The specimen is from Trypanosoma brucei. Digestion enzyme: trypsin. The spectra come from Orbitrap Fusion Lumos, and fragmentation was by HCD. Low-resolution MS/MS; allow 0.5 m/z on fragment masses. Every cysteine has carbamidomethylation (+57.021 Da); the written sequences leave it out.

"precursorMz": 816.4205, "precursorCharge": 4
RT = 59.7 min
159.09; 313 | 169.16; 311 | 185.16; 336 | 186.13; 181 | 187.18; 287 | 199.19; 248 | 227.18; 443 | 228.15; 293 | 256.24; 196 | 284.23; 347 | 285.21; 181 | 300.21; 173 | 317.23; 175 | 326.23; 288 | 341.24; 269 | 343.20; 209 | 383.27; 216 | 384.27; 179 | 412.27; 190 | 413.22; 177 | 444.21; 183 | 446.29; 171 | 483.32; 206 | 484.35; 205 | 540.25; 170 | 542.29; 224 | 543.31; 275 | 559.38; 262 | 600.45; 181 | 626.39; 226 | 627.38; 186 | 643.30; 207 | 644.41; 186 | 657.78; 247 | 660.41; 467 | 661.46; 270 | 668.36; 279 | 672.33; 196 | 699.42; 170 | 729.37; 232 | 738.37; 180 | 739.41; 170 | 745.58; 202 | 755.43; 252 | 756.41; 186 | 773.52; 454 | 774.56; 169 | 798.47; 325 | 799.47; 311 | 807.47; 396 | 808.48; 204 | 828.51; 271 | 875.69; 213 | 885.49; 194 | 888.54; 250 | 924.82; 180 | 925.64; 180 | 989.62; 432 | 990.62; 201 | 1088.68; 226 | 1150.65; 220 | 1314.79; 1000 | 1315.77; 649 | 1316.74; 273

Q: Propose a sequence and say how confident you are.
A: (ac)-SGKEVEGVVSPADQQQPAVPEVTDITLEAAR 99%

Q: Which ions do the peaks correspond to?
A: y3 (317.23), y4 (446.29), y5 (559.38), y6 (660.41), y7 (773.52), y8 (888.54), y9 (989.62), y10 (1088.68), y12 (1314.79), b2 (187.18), b4 (444.21), b5 (543.31), b6 (672.33), b7 (729.37), b8 (828.51), y3-NH3 (300.21), b2-H2O (169.16), a2 (159.09), y7 13C (774.56), y9 13C (990.62), y12 13C (1315.77)

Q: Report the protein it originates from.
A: 69 kDa paraflagellar rod protein (PFRA, P22225), residues 2 to 32.

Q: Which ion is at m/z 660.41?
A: The ion y6 gives the peak at m/z 660.41; it corresponds to the last 6 residues (TLEAAR), charge 1+.